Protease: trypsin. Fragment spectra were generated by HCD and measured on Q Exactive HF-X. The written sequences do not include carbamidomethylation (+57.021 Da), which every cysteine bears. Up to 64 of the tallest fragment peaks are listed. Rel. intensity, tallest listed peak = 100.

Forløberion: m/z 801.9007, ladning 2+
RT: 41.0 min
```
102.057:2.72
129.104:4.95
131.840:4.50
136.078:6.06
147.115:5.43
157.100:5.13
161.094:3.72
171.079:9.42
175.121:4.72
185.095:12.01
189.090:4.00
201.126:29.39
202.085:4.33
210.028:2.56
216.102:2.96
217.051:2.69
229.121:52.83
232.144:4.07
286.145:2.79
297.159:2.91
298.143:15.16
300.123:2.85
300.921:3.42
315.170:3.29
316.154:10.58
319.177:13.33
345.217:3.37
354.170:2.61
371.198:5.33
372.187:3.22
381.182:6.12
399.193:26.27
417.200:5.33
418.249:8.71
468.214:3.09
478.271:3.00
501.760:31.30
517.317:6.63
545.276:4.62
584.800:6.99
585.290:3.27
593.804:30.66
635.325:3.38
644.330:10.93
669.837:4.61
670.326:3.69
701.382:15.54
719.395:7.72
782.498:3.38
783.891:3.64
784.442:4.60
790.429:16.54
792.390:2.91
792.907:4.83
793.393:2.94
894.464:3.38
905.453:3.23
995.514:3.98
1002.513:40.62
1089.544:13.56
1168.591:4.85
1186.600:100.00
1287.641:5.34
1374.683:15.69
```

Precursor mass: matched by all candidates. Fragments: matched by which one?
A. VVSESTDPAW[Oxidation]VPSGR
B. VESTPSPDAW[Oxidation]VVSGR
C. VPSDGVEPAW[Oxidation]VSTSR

Option B, VESTPSPDAW[Oxidation]VVSGR.

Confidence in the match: high, 90%
Fragment matches:
mz,ion
175.121,y1
232.144,y2
319.177,y3
418.249,y4
517.317,y5
719.395,y6
790.429,y7
905.453,y8
1002.513,y9
501.760,y9^2
1089.544,y10
545.276,y10^2
1186.600,y11
593.804,y11^2
1287.641,y12
644.330,y12^2
1374.683,y13
229.121,b2
316.154,b3
417.200,b4
701.382,y6-H2O
1168.591,y11-H2O
584.800,y11-H2O^2
585.290,y11-NH3^2
635.325,y12-H2O^2
298.143,b3-H2O
399.193,b4-H2O
201.126,a2
793.393,p-NH3^2
157.100,int(PS-CO)
161.094,int(ST-CO)
171.079,int(ST-H2O)
185.095,int(PS)
189.090,int(ST)
286.145,int(STP)
300.123,int(SPD)
468.214,int(PSPDA)
102.057,Imm-E